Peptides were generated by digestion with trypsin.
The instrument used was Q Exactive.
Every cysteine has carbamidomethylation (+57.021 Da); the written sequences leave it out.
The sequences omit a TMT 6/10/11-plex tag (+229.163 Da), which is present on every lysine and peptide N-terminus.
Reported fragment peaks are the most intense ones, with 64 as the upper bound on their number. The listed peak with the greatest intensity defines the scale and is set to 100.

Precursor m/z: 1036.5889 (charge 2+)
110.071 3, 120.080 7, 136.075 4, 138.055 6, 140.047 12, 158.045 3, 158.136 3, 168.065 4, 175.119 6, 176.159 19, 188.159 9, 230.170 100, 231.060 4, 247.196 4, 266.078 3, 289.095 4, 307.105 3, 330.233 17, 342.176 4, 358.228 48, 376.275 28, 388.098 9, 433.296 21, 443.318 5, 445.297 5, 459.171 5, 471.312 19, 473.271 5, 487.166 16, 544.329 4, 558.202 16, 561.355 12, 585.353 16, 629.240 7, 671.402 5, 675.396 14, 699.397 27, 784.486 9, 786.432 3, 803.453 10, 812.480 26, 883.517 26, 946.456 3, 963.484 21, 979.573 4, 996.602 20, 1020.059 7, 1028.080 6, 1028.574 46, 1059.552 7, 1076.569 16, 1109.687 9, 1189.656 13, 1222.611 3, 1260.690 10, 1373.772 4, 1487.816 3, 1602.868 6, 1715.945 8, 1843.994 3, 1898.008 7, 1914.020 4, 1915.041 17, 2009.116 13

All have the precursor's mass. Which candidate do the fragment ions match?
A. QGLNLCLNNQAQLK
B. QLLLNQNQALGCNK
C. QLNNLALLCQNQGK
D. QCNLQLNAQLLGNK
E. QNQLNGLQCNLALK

QLNNLALLCQNQGK (C). Matched b and y ions per candidate: 3 for A, 3 for B, 19 for C, 2 for D and 2 for E.

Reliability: secure, 99%
Peaks accounted for: 230.170 -> intact tag; 289.095 -> CQ internal; 330.233 -> a1; 342.176 -> LNN internal; 358.228 -> b1; 376.275 -> y1; 433.296 -> y2; 443.318 -> a2; 471.312 -> b2; 544.329 -> y3-NH3; 561.355 -> y3; 585.353 -> b3; 671.402 -> a4; 675.396 -> y4; 699.397 -> b4; 784.486 -> a5; 786.432 -> y5-NH3; 803.453 -> y5; 812.480 -> b5; 883.517 -> b6; 946.456 -> y6-NH3; 963.484 -> y6; 979.573 -> b7-NH3; 996.602 -> b7; 1028.080 -> prec-NH3++; 1059.552 -> y7-NH3; 1076.569 -> y7; 1109.687 -> b8; 1189.656 -> y8; 1260.690 -> y9; 1373.772 -> y10; 1487.816 -> y11